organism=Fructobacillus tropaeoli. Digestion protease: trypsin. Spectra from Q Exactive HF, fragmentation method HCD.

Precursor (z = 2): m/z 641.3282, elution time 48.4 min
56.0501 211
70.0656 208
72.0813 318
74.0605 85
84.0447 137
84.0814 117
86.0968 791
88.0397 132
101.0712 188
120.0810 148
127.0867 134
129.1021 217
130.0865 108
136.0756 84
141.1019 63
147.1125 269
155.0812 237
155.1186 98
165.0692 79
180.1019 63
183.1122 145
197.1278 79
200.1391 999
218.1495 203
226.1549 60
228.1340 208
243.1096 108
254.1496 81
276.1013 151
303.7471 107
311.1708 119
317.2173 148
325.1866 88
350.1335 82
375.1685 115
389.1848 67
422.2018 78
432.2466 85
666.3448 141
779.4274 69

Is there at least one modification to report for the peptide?
Yes, this peptide carries oxidation on M3.

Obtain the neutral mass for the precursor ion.
M = (m/z − 1.00728) × 2 = 1280.642 Da.

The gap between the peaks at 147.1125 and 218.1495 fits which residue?
The gap equals 71.0370 and corresponds to alanine (A), which has a residue mass of 71.0371.

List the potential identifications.
NIM[Oxidation]QLSFDVAK
Chance of being right: 99%
Other contenders: none

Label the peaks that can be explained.
147.1125 y1, 218.1495 y2, 317.2173 y3, 432.2466 y4, 666.3448 y6, 779.4274 y7, 228.1340 b2, 375.1685 b3, 129.1021 y1-18, 130.0865 y1-17, 311.1708 b3-64, 200.1391 a2, 276.1013 int(M[Oxidation]Q), 350.1335 int(SFD), 389.1848 int(IM[Oxidation]Q), 72.0813 imm. V, 84.0447 imm. Q-17, 84.0814 imm. K-17, 86.0968 imm. L/I, 88.0397 imm. D, 101.0712 imm. Q, 120.0810 imm. F

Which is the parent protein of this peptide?
4-oxalocrotonate tautomerase family (PptA) (R53137_KAKDMLNK_00064, A0ABN9YL22), residues 20 to 30 (other genes whose proteins hold it: 1).